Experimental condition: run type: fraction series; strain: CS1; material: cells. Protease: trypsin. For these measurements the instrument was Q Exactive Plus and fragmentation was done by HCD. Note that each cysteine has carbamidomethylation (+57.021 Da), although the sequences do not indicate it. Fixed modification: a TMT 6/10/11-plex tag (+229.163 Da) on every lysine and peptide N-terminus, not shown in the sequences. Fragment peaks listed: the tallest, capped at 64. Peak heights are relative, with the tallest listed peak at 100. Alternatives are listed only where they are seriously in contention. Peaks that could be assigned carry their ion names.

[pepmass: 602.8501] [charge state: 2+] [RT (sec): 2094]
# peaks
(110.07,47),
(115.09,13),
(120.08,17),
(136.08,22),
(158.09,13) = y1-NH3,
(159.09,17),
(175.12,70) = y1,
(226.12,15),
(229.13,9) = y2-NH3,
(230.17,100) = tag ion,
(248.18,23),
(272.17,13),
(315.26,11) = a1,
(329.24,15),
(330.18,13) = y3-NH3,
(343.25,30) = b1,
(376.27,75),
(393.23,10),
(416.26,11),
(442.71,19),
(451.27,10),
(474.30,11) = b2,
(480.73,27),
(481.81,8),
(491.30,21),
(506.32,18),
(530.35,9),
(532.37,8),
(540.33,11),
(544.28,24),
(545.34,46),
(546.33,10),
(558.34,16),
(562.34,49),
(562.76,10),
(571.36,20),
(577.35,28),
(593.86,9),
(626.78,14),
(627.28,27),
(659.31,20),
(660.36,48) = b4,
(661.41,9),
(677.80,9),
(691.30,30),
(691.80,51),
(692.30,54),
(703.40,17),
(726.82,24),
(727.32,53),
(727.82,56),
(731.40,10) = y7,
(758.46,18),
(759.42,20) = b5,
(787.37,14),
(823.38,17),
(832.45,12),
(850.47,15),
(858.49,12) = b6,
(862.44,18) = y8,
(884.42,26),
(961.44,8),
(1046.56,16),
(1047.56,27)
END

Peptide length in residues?
Its length is 9 residues.

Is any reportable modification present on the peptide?
No, nothing to report.

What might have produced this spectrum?
LMADVVTAR
Chance of being right: 99%
Alternatives: n/a

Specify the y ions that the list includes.
y1, y7 and y8.

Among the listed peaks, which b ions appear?
b1, b2, b4, b5 and b6.

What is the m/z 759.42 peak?
The identity of the m/z 759.42 peak is b5: the first 5 residues (LMADV), charge 1+.

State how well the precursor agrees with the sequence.
Error +0.7 ppm vs. calculated m/z 602.8497.